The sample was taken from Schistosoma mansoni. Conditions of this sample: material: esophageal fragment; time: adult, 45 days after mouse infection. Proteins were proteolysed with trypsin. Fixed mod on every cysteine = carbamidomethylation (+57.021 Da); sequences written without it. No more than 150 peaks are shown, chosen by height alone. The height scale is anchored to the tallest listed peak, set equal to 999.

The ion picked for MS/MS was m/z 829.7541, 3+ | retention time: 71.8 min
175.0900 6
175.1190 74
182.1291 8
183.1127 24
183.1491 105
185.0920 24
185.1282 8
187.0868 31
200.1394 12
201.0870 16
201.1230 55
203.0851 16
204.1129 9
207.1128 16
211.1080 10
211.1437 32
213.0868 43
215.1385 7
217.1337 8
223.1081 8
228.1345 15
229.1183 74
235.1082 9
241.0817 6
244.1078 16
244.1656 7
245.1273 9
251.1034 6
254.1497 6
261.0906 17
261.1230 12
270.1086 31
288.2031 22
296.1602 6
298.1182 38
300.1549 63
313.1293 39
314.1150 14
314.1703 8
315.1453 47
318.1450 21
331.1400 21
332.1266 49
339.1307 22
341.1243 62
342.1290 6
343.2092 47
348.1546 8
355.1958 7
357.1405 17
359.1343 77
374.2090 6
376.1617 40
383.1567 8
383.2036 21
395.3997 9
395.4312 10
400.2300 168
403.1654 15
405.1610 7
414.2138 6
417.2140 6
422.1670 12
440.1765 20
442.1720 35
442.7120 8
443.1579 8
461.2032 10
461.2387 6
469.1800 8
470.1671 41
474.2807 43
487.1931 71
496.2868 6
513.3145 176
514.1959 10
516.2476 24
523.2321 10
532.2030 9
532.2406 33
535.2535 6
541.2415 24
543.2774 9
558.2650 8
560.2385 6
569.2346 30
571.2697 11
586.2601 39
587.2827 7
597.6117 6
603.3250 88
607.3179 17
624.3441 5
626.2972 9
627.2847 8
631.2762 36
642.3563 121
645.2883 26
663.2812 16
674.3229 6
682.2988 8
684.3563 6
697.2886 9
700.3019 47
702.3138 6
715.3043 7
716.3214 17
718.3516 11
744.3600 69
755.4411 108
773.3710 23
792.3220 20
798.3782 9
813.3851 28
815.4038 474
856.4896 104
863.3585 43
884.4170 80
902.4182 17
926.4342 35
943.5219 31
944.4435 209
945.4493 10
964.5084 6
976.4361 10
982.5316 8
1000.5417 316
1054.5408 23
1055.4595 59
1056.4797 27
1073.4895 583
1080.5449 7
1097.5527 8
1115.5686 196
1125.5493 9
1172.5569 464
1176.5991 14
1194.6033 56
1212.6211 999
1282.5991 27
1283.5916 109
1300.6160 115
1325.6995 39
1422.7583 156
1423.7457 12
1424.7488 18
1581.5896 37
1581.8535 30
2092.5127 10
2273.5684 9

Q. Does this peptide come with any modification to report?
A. No, none.

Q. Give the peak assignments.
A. 175.1190 (y1) | 343.2092 (y3) | 400.2300 (y4) | 513.3145 (y5) | 642.3563 (y6) | 755.4411 (y7) | 856.4896 (y8) | 943.5219 (y9) | 1000.5417 (y10) | 1115.5686 (y11) | 1212.6211 (y12) | 1325.6995 (y13) | 1422.7583 (y14) | 964.5084 (y19 2+) | 229.1183 (b2) | 300.1549 (b3) | 560.2385 (b5) | 631.2762 (b6) | 744.3600 (b7) | 815.4038 (b8) | 383.2036 (y4-NH3) | 496.2868 (y5-NH3) | 624.3441 (y6-H2O) | 982.5316 (y10-H2O) | 1097.5527 (y11-H2O) | 211.1080 (b2-H2O) | 884.4170 (b9-H2O) | 201.1230 (a2) | 532.2406 (a5) | 175.0900 (internal-AM-CO) | 183.1491 (internal-PL-CO) | 185.0920 (internal-PD-CO) | 185.1282 (internal-AL) | 201.0870 (internal-EA) | 203.0851 (internal-AM) | 211.1437 (internal-PL) | 213.0868 (internal-PD) | 215.1385 (internal-TL) | 223.1081 (internal-SY-CO) | 251.1034 (internal-SY) | 261.0906 (internal-ME) | 261.1230 (internal-YP) | 270.1086 (internal-PDG) | 296.1602 (internal-EAL-H2O) | 314.1150 (internal-EAM-H2O) | 314.1703 (internal-EAL) | 332.1266 (internal-EAM) | 348.1546 (internal-SYP) | 357.1405 (internal-PDGS) | 374.2090 (internal-YPL) | 403.1654 (internal-AMEA) | 461.2387 (internal-SYPL) | 571.2697 (internal-PDGSTL)

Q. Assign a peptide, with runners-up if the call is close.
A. VEAMEALASYPLPDGSTLEIGPAR, probability 99%
Likely co-fragmented peptide: DGWQVEEPDEWLR/2 at m/z 829.88, with 288.2031 (y2) | 359.1343 (b3) | 474.2807 (y3) | 487.1931 (b4) | 586.2601 (b5) | 603.3250 (y4) | 715.3043 (b6) | 718.3516 (y5) | 944.4435 (y7) | 1073.4895 (y8) | 1172.5569 (y9) | 1300.6160 (y10)